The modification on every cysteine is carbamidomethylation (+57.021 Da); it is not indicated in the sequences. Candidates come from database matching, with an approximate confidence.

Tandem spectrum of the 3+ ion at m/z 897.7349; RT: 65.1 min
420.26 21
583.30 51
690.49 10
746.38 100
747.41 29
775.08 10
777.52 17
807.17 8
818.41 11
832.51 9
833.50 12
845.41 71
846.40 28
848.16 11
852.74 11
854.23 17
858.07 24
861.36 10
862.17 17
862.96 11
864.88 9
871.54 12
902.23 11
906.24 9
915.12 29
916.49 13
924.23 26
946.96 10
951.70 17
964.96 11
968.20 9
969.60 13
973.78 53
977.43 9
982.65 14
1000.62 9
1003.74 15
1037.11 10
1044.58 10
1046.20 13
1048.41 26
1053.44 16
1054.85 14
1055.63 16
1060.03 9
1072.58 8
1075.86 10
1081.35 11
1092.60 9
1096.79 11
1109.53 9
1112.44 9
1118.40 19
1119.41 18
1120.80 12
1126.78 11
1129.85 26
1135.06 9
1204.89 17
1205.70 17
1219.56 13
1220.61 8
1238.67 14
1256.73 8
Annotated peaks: y3+ 420.26, y4+ 583.30, y5+ 746.38, y5+ M+1 747.41, y13++ 775.08, y14++ 818.41, y6+ 845.41, y6+ M+1 846.40, y15++ 862.17, b18-H2O++ 915.12, y7+ 916.49, b18++ 924.23, b19++ 973.78, y17++ 982.65, b20-H2O++ 1046.20, y9+ 1118.40
Peptide: SSSTAYMQLSSLTSEDSAVYYCAR(me), probability 0.85
Mods: methylation on R24
Chemical formula: C113H175N29O43S2
Calculated monoisotopic mass: 2690.1840 Da
Error: -0.4 ppm
Explained intensity: 46%
Backbone bonds with an ion: 10 of 23
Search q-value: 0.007
Observed mass: 2690.183 Da

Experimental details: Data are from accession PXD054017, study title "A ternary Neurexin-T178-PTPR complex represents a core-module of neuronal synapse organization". The study's record names Mus musculus and Rattus norvegicus. Digested with trypsin. Fragmentation | CID. MS2 resolution: low (0.5 m/z tolerance).